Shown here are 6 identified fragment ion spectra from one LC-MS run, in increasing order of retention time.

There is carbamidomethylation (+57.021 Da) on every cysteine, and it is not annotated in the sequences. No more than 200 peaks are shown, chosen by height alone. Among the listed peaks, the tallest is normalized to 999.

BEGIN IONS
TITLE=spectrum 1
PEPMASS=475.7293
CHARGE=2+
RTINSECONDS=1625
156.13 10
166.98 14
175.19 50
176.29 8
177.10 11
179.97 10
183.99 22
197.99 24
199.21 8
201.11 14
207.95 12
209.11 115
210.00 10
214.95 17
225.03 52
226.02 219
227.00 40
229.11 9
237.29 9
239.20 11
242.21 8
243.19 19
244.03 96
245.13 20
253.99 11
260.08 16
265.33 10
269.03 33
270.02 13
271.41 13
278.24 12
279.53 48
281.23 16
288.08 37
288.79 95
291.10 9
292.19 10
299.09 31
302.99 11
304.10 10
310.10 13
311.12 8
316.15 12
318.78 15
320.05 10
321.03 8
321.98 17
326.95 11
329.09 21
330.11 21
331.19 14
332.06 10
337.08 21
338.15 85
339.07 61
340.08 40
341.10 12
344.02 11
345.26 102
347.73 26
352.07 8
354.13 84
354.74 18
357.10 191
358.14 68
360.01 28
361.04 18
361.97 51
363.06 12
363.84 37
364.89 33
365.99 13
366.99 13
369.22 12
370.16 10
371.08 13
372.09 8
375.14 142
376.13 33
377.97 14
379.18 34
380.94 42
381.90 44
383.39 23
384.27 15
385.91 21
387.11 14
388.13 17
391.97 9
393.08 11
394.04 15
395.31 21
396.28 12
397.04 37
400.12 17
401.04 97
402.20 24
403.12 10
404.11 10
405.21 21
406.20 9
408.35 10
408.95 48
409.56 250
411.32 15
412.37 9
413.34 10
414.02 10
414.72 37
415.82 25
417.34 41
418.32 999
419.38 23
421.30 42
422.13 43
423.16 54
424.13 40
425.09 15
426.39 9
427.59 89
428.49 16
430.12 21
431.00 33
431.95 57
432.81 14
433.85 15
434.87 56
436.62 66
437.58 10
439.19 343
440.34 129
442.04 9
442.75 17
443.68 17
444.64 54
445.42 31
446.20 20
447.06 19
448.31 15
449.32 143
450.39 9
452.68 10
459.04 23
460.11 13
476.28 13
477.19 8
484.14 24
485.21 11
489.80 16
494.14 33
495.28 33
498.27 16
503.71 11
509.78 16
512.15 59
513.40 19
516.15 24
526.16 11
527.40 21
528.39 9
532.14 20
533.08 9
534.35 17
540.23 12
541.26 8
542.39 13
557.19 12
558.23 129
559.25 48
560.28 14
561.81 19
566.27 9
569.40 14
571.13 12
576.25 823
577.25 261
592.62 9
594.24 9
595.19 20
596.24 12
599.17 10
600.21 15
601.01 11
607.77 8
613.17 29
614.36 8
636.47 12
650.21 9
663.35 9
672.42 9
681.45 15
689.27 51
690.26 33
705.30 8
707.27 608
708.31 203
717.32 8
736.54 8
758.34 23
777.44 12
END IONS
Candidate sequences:
  DKMHTYR: confident
Peaks accounted for:
418.32 y6²⁺
576.25 y4
707.27 y5
439.19 y3
577.25 y4 iso1
226.02 b2-H2O
708.31 y5 iso1
357.10 b3-H2O
375.14 b3
440.34 y3 iso1
558.23 y4-H2O
345.26 y5-H2O²⁺
244.03 b2
288.79 y4²⁺
338.15 y2
354.13 y5²⁺
512.15 b4
689.27 y5-H2O
422.13 y3-NH3
494.14 b4-H2O
376.13 b3 iso1
613.17 b5
758.34 b6-H2O
595.19 b5-H2O
614.36 b5 iso1

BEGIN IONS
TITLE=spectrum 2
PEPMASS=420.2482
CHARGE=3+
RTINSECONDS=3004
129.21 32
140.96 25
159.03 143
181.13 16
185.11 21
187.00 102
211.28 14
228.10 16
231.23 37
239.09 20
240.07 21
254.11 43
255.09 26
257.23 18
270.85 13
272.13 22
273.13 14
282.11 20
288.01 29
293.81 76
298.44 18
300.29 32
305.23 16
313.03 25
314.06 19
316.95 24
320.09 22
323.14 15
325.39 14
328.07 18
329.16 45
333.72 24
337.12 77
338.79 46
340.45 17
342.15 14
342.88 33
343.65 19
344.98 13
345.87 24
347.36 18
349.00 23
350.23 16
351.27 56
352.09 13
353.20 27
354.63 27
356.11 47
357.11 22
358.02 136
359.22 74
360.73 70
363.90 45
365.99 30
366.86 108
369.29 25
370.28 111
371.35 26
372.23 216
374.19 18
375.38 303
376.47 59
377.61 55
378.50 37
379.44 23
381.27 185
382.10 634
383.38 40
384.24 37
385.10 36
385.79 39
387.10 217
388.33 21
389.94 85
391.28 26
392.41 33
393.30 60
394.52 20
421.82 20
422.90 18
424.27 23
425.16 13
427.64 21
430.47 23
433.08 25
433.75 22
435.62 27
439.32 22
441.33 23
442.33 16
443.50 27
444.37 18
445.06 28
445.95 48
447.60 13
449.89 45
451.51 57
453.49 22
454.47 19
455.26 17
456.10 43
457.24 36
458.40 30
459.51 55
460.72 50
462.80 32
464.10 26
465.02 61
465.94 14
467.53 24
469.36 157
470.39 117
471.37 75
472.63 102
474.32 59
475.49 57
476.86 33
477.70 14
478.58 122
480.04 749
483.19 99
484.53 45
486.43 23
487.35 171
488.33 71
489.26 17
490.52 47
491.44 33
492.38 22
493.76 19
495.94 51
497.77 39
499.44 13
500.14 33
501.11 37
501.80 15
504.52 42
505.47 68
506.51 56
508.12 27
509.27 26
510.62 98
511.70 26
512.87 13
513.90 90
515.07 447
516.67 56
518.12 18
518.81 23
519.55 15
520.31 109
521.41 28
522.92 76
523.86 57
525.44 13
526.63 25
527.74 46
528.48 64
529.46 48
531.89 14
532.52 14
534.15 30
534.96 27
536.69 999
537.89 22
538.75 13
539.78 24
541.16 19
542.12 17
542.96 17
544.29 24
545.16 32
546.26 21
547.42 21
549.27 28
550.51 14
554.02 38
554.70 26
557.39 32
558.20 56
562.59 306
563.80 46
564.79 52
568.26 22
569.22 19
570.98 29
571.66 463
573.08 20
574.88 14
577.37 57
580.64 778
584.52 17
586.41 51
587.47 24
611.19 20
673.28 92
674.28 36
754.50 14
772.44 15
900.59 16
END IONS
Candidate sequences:
  DAMRAKVQKLV: confident
Peaks accounted for:
536.69 y9²⁺
382.10 y10³⁺
571.66 b10²⁺
515.07 b9²⁺
387.10 b7²⁺
381.27 b10³⁺
487.35 y4
469.36 y4-H2O
159.03 a2
358.02 y6²⁺
187.00 b2
673.28 b6
488.33 y4 iso1
586.41 y5
674.28 b6 iso1
545.16 b5
587.47 y5 iso1

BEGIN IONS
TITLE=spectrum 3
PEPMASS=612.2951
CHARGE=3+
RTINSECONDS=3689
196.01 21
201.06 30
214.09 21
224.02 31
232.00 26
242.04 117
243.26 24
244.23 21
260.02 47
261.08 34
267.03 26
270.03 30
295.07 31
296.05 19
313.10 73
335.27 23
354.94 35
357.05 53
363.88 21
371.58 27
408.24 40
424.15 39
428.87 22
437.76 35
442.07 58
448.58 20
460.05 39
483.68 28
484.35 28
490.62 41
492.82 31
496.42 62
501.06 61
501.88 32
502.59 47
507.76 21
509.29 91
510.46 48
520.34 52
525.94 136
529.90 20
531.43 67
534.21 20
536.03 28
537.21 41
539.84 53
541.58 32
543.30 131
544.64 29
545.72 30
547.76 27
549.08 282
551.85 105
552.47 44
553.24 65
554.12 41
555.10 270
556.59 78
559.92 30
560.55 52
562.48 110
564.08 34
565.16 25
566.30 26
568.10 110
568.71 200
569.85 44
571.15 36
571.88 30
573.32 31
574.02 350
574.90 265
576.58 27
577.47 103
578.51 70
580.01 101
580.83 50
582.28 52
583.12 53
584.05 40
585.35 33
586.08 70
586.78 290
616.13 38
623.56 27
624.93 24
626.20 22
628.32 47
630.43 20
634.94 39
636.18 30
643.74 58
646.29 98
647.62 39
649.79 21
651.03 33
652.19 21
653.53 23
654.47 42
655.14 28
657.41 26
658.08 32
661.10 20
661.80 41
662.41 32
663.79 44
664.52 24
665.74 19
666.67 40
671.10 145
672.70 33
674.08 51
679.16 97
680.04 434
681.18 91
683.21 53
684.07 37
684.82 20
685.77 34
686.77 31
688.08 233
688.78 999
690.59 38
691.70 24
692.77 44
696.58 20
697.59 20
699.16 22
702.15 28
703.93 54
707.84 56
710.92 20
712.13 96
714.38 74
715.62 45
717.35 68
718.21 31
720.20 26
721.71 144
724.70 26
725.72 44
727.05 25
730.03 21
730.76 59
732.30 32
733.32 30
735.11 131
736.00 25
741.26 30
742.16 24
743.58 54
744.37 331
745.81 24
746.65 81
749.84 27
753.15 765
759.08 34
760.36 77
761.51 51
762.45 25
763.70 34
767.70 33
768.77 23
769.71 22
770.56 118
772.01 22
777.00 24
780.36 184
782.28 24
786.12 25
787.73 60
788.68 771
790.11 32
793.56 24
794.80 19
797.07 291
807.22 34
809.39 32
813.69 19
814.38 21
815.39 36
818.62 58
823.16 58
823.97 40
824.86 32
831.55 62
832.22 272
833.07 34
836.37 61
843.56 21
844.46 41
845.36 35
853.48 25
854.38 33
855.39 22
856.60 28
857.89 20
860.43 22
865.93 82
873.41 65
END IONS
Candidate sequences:
  DGSAEWSTKLNHTFNK: confident
Peaks accounted for:
688.78 y11²⁺
788.68 y13²⁺
753.15 y12²⁺
574.02 y15³⁺
832.22 y14²⁺
555.10 y14³⁺
525.94 b14³⁺ or y13³⁺
242.04 b3-H2O
551.85 y9²⁺
646.29 y5 or b6
509.29 y4

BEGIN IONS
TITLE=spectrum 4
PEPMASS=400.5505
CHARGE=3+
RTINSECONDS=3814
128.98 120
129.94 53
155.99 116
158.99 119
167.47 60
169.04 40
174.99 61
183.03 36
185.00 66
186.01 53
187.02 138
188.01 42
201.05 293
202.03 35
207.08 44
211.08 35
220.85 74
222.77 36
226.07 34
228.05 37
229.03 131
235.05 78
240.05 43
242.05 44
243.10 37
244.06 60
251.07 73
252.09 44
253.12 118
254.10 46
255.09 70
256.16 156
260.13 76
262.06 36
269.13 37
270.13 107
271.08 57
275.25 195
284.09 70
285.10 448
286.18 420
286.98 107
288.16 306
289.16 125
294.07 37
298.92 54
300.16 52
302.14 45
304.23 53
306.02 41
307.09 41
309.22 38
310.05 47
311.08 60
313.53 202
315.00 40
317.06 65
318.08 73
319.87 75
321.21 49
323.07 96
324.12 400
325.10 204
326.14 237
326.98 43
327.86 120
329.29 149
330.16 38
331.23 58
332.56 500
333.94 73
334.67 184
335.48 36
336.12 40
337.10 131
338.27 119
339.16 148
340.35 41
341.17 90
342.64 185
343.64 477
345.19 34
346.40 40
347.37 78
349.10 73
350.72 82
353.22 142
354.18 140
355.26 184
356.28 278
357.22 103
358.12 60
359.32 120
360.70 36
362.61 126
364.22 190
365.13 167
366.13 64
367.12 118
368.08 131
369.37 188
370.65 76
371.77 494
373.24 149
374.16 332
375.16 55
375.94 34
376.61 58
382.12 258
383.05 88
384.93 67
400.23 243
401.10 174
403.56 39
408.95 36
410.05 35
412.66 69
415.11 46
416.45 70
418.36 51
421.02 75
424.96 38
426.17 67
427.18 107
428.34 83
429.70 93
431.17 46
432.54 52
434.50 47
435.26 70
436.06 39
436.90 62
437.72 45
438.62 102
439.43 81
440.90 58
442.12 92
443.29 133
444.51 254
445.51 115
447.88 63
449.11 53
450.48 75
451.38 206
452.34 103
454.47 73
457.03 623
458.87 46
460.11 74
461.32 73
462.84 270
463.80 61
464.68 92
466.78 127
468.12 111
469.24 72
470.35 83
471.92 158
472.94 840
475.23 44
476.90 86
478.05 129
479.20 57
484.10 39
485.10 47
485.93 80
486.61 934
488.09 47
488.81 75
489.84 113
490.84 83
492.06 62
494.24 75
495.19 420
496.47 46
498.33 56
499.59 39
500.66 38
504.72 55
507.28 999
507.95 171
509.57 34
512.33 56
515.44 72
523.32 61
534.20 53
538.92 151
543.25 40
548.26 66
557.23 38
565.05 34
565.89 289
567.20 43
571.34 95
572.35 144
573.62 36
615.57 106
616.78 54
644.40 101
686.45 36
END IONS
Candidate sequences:
  DATISSRLSLH: confident
Peaks accounted for:
507.28 y9²⁺
457.03 y8²⁺
288.16 b3 or b6²⁺
356.28 y3
187.02 b2
155.99 y1

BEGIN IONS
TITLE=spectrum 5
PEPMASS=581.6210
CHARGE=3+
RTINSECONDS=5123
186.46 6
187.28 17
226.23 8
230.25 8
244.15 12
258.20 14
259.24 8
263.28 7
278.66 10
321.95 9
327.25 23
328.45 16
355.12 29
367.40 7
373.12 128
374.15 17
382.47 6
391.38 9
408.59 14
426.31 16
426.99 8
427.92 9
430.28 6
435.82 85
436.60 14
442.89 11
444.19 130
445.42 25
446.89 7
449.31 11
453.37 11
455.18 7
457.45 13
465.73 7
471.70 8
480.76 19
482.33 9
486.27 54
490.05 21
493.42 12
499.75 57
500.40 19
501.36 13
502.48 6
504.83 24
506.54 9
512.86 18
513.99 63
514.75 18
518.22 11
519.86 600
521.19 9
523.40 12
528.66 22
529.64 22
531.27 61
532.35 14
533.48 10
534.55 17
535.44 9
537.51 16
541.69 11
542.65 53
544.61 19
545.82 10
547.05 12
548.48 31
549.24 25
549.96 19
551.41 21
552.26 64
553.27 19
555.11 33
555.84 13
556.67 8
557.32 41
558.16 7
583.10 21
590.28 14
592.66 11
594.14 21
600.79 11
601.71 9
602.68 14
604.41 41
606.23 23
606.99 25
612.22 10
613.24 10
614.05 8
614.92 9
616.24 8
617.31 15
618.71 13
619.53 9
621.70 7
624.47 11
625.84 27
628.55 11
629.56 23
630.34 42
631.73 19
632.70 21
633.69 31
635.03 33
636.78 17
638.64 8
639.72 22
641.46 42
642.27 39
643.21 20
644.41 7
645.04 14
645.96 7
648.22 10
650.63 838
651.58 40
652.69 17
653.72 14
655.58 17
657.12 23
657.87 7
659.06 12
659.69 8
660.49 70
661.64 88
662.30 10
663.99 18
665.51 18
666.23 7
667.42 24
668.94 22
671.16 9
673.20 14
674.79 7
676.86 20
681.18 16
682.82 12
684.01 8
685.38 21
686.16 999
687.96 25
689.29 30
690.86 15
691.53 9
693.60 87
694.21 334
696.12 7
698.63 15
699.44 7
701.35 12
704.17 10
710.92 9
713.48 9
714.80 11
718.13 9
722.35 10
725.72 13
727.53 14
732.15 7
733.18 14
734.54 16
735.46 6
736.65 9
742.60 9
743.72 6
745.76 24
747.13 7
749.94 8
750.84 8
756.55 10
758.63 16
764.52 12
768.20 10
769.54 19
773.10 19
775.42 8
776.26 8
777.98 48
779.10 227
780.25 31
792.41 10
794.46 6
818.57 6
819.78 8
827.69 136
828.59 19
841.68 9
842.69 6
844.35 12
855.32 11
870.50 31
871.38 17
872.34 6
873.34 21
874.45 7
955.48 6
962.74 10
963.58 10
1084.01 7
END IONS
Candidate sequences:
  DAWAWDKPIEGREVA: confident
Peaks accounted for:
686.16 y12²⁺
650.63 y11²⁺
519.86 y13³⁺
779.10 y13²⁺
827.69 b14²⁺
444.19 b4
373.12 b3
435.82 y8²⁺
531.27 y5
499.75 y9²⁺
777.98 b13²⁺
630.34 b5
557.32 y10²⁺
870.50 y8
355.12 b3-H2O
606.99 b10²⁺
873.34 b7
374.15 b3 iso1
871.38 y8 iso1
532.35 y5 iso1
874.45 b7 iso1

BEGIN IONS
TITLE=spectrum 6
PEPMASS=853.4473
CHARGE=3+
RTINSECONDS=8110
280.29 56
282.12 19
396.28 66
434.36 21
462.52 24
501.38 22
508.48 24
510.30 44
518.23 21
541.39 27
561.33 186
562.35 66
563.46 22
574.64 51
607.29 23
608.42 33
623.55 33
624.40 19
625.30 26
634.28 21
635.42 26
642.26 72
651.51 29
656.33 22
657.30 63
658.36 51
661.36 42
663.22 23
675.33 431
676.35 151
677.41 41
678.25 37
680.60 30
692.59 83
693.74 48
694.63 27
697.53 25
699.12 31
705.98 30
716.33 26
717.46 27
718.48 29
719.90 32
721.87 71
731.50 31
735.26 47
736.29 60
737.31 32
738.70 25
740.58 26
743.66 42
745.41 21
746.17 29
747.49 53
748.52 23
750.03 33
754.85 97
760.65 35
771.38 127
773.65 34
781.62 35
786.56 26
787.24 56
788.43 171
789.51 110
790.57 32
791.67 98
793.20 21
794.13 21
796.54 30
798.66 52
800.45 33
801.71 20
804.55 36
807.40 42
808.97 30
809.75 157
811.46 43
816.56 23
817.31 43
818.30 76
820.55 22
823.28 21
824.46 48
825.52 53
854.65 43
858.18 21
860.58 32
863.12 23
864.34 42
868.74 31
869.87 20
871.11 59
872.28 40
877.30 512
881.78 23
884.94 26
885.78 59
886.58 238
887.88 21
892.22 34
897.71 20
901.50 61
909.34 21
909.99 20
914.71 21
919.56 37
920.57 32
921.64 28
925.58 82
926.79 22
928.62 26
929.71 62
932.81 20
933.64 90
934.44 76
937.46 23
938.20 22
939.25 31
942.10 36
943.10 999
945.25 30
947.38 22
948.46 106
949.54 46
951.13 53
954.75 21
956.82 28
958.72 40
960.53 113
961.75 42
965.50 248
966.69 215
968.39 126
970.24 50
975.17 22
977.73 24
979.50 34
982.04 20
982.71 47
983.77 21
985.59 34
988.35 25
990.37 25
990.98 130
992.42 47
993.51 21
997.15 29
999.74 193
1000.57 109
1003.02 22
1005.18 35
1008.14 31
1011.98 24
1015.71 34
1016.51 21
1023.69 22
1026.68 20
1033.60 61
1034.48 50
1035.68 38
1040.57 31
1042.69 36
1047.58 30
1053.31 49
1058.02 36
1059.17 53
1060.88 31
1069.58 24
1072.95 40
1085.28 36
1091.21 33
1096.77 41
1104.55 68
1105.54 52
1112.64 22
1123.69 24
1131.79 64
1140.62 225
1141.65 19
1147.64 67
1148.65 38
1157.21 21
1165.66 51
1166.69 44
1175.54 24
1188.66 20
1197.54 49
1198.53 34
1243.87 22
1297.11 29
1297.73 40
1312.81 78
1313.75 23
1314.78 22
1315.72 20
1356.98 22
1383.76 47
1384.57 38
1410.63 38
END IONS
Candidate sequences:
  DGLQNNPLISIFASQTAINPLANF: probable
Peaks accounted for:
877.30 b17-H2O²⁺
675.33 y6
965.50 b9
999.74 b19²⁺
561.33 y5
788.43 y7
676.35 y6 iso1
990.98 b19-H2O²⁺ or b19-NH3²⁺
771.38 y7-NH3
960.53 y9
789.51 y7 iso1
948.46 b9-NH3
933.64 b18-H2O²⁺
692.59 b13²⁺
642.26 b6
562.35 y5 iso1
1165.66 b11
1383.76 b13
949.54 b9-NH3 iso1
1166.69 b11 iso1
1384.57 b13 iso1

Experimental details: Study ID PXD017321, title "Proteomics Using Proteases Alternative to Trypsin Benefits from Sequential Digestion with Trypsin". The material is from Schizosaccharomyces pombe OY26. Sample details: strain: oy26; material: whole cell lysate; extract: in-gel digest with AspN. The proteins underwent Asp-N digestion. The fragmentation method was CID, and the measurements were made on LTQ Orbitrap Elite. Fragment masses are of low resolution, good to about 0.5 m/z.